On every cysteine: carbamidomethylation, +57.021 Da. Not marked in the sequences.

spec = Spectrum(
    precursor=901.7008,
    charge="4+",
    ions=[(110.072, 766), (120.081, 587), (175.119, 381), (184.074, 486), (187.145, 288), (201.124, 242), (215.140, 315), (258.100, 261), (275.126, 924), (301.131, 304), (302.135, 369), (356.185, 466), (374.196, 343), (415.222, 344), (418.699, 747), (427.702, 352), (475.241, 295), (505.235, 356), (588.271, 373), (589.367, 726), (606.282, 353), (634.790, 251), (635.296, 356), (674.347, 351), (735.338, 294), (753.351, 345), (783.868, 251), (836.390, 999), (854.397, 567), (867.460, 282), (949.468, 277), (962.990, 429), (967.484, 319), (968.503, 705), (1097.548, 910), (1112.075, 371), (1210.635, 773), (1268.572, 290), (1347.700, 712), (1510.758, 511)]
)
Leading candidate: HHVMTFTIEDGLNALSDVIYHLETYDVTTIR
Reliability: 99%
Mods: none | Precursor error: +0.7 ppm | Share of listed intensity explained: 96% | Bonds covered: 19 of 30 | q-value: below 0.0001 | Protein: asparagine synthase (glutamine-hydrolyzing) (NCU04303, Q1K728) | Location: 325-355 | Neutral mass: 3602.774 Da
Fragment matches: {"y1": 175.119, "y5": 589.367, "y7": 867.460, "y8": 968.503, "y9": 1097.548, "y10": 1210.635, "y11": 1347.700, "y11++": 674.347, "y12": 1510.758, "y16++": 962.990, "y19++": 1112.075, "b2": 275.126, "b3": 374.196, "b4": 505.235, "b5": 606.282, "b6": 753.351, "b7": 854.397, "b7++": 427.702, "b8": 967.484, "b11": 1268.572, "b11++": 634.790, "b14++": 783.868, "b3-H2O": 356.185, "b5-H2O": 588.271, "b6-H2O": 735.338, "b7-H2O": 836.390, "b7-H2O++": 418.699, "b8-H2O": 949.468, "b8-H2O++": 475.241, "internal TI-CO": 187.145, "internal LS": 201.124, "internal TI": 215.140, "internal YH": 301.131, "internal SDV": 302.135, "internal LSDV": 415.222, "H immonium": 110.072, "F immonium": 120.081, "b11++ 13C": 635.296}

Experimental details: Derived from Neurospora crassa. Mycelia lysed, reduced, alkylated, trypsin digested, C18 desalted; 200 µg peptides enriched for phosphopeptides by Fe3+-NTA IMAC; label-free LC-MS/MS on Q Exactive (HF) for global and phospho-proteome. Sample details: strain: FGSC 2489; genotype: wild type; medium: Vogel's salts, pre-grown on 2% sucrose; treatment: D-xylose; dose: 2 mM; time: 2 minute. enzyme=trypsin.